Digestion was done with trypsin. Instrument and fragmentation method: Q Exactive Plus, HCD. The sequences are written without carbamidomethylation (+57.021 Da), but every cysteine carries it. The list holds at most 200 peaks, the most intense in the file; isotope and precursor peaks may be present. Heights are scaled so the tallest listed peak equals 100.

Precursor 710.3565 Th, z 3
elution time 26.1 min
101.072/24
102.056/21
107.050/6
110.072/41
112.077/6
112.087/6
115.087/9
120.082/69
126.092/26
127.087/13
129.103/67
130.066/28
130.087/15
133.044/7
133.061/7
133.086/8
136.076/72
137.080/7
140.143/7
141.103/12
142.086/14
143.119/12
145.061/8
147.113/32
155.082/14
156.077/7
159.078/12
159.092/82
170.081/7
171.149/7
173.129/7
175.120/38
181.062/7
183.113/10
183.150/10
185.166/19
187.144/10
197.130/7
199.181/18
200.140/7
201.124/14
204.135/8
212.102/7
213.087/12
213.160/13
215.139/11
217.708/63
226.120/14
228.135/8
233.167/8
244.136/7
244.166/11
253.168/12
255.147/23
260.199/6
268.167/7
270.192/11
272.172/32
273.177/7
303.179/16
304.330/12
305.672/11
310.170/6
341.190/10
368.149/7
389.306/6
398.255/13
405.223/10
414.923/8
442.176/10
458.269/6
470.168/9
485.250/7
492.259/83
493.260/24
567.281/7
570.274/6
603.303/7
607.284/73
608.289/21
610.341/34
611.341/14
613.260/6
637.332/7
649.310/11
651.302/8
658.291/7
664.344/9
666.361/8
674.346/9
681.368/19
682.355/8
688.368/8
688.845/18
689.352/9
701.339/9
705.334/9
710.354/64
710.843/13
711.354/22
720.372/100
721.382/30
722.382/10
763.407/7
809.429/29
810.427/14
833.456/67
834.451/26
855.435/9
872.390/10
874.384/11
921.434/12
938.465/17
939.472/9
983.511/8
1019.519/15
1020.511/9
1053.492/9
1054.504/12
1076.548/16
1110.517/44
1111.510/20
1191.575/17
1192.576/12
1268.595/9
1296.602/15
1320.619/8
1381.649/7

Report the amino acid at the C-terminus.
Arginine [R].

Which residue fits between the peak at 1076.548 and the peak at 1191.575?
The peaks are 115.027 apart, matching asparagine (N) with deamidation with residue mass 115.027.

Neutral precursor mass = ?
The value is 2128.048 Da, the product of (m/z − 1.00728) and 3.

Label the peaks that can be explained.
y1 +R 175.120 | y2 +P 272.172 | y4 +GY 492.259 | y5 +D 607.284 | y6 +L 720.372 | y7 +L 833.456 | y8 +W 1019.519 | y9 +G 1076.548 | y10 +N[Deamidated] 1191.575 | y11 +E 1320.619 | b2 +LR 270.192 | b3 +Q 398.255 | b5 +PD 610.341 | b5++ 305.672 | b6 +A 681.368 | b6++ 341.190 | b7 +Q 809.429 | b7++ 405.223 | b8 +E 938.465 | b9 +N[Deamidated] 1053.492 | b10 +G 1110.517 | b11 +W 1296.602 | b12++ +L 705.334 | y2-NH3 255.147 | b2-NH3 253.168 | b2-NH3++ 127.087 | b6-NH3 664.344 | b8-NH3 921.434 | a11 1268.595 | precursor+++ 710.354 | internal PD 213.087 | internal QP 226.120 | immonium Q 101.072 | immonium E 102.056 | immonium R-NH3 112.087 | immonium Y 136.076 | immonium W 159.092 | immonium Y M+1 137.080 | y2 M+1 273.177 | y4 M+1 493.260 | y5 M+1 608.289 | b5 M+1 611.341 | y6 M+1 721.382 | y6 M+2 722.382 | b7 M+1 810.427 | y7 M+1 834.451 | b8 M+1 939.472 | y8 M+1 1020.511 | b9 M+1 1054.504 | b10 M+1 1111.510 | y10 M+1 1192.576

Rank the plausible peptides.
LRQPDAQEN[Deamidated]GWLLDGYPR (very strong)

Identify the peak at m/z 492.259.
m/z 492.259 is due to y4, that is, the last 4 residues (GYPR), charge 1+.

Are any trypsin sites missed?
Yes; the enzyme missed 1, after R2.